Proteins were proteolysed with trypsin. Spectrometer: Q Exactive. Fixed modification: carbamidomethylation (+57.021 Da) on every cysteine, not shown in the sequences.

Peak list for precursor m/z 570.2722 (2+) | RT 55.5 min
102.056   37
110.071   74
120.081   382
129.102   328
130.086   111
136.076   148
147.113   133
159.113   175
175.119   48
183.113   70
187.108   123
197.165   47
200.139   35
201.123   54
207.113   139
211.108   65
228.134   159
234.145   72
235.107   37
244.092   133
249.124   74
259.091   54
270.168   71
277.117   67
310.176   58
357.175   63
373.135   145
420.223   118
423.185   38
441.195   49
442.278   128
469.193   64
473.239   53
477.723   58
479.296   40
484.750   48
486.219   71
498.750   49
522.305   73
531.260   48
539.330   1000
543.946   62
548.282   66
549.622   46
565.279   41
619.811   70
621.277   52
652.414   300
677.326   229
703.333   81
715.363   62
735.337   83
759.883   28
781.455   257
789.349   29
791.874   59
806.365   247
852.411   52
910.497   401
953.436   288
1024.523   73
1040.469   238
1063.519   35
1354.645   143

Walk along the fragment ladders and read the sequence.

Precursor (2+) at m/z 570.2722: neutral mass 1138.530 Da.

y ladder, read from the C-terminal end, beginning with water plus a proton (19.018):
y1 147.113: +128.095 = K
y2 234.145: +87.032 = S
y3 420.223: +186.078 = W
y4 548.282: +128.059 = Q
y5 677.326: +129.044 = E
y6 806.365: +129.039 = E
y7 953.436: +147.071 = F
y8 1040.469: +87.033 = S
What is left from the last y ion to MH+: 99.07 = V

Match = VSFEEQWSK, mass (calc.) = 1138.529 Da.

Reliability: 99%
Fragment annotation: {"102.056": "Imm-E", "120.081": "Imm-F", "129.102": "y1-H2O", "130.086": "y1-NH3", "147.113": "y1", "159.113": "a2", "187.108": "b2", "234.145": "y2", "420.223": "y3", "531.260": "y4-NH3", "548.282": "y4", "677.326": "y5", "806.365": "y6", "953.436": "y7", "1040.469": "y8"}
Another precursor seems to contribute: INEELPPGLR/2 at m/z 569.32, with y1 175.119, b2 228.134, b3 357.175, y4 442.278, b4 486.219, y5 539.330, y6 652.414, y7 781.455, y8 910.497